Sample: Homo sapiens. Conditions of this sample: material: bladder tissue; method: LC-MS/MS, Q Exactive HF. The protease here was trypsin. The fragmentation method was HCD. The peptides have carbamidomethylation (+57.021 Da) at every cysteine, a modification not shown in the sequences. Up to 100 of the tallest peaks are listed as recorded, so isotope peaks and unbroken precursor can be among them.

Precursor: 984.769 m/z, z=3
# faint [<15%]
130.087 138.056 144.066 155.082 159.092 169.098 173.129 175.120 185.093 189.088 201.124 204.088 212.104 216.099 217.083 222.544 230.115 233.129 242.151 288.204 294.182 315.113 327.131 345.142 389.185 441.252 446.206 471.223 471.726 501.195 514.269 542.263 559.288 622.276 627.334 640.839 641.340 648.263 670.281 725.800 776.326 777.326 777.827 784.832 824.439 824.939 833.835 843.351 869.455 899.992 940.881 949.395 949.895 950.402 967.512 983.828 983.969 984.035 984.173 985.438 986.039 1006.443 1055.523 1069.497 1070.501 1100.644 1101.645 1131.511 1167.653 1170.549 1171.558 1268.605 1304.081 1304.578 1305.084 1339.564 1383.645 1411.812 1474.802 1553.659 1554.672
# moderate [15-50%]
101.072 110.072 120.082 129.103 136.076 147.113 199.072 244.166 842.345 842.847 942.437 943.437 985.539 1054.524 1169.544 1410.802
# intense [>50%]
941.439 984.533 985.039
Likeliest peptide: DTQPSYHHGNGPYNDVDIPGCWFFK via the M+1 peak (probable)
Monoisotopic mass: 2950.2769 Da; Matched intensity: 49%; From protein: DNA polymerase subunit gamma-1 (POLG, P54098); Order not fixed by the main ion series: D1-T2, P4-N14, P19-C21
Peak labels: 101.072: Q immonium, 110.072: H immonium, 120.082: F immonium, 129.103: y1-H2O, 130.087: y1-NH3, 136.076: Y immonium, 147.113: y1, 155.082: int(GP), 159.092: W immonium, 185.093: int(PS), 189.088: a2, 199.072: b2-H2O, 212.104: int(TQ-H2O), 217.083: b2, 230.115: int(TQ), 294.182: y2, 315.113: int(PGC), 327.131: b3-H2O, 345.142: b3, 441.252: y3, 471.223: y7(2+), 471.726: y7(2+) M+1, 501.195: int(PGCW), 622.276: int(PSYHH), 627.334: y4, 648.263: int(PGCWF), 776.326: b14-NH3(2+), 784.832: b14(2+), 833.835: b15-NH3(2+), 842.345: b15(2+), 842.847: b15(2+) M+1, 843.351: b15(2+) M+2, 940.881: b17-NH3(2+), 941.439: y7, 942.437: y7 M+1, 943.437: y7 M+2, 949.395: b17(2+), 949.895: b17(2+) M+1, 950.402: b17(2+) M+2, 1054.524: y8, 1055.523: y8 M+1, 1169.544: y9, 1170.549: y9 M+1, 1171.558: y9 M+2, 1304.081: y22(2+), 1304.578: y22(2+) M+1, 1305.084: y22(2+) M+2, 1383.645: y11